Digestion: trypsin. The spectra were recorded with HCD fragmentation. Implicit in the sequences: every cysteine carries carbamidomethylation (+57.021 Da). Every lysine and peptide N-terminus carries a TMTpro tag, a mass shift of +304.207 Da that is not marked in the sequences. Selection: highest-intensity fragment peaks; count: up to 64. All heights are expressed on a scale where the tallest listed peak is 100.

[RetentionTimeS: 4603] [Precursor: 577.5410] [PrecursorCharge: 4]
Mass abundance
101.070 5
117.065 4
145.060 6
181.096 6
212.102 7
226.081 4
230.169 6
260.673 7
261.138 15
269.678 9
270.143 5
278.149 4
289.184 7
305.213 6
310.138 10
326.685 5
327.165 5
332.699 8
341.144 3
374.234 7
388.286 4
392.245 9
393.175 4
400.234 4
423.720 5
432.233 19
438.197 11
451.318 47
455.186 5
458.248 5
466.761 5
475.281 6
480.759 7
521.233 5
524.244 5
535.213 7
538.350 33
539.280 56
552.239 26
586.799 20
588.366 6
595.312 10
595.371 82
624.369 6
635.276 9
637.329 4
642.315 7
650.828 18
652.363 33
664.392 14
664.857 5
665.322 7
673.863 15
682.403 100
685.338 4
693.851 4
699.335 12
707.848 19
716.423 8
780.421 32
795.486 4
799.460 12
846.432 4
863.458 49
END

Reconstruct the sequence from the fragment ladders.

The uncharged mass of the precursor at m/z 577.5410 (4+) is 2306.135 Da.

The y ions, taken from the C-terminus, build up from water plus a proton (19.018):
y1 451.318: +432.300 = K(+304.21)
y2 538.350: +87.032 = S
y3 595.371: +57.021 = G
y4 682.403: +87.032 = S
y5 795.486: +113.083 = L/I
From the final y ion to the full peptide (MH+): 1511.66 = a stretch that the mass alone does not identify

b ladder, starting at 1.007 for a proton, read from the N-terminus:
b1 392.245: +391.238 = S with the terminal +304.21
b2 539.280: +147.035 = M(+15.99)
b3 652.363: +113.083 = L/I
b4 780.421: +128.058 = Q

Across the two ladders, b 780.421 to the complement of y 795.486: 732.24 = a stretch that the mass alone does not identify

That gives SM(ox)LQ<gap 732.24>LSGSK; these steps do not settle the rest. L stands for leucine or isoleucine, which have the same mass.

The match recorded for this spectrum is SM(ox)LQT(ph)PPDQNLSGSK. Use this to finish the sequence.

732.24 = T(ph)PPDQN (calculated 732.248)
Total: 2306.147 Da calculated, 2306.135 Da from the precursor.

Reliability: 0.99
Marked peaks:
682.403  y4
595.371  y3
539.280  b2
863.458  b5-H3PO4
451.318  y1
538.350  y2
652.363  b3
780.421  b4
552.239  PPDQN internal
673.863  y10++
664.392  y4-H2O
438.197  PPDQ internal
310.138  PPD internal
269.678  y2++
392.245  b1
716.423  b4-CH4SO
332.699  y4-H2O++
665.322  PPDQNL internal
289.184  y3-H2O++
260.673  y2-H2O++
624.369  a3
145.060  SG internal
305.213  cleaved tag
475.281  b2-CH4SO
588.366  b3-CH4SO
101.070  Imm-Q
664.857  y10-H2O++
455.186  PDQN internal
795.486  y5
117.065  SG-CO internal
341.144  PDQ internal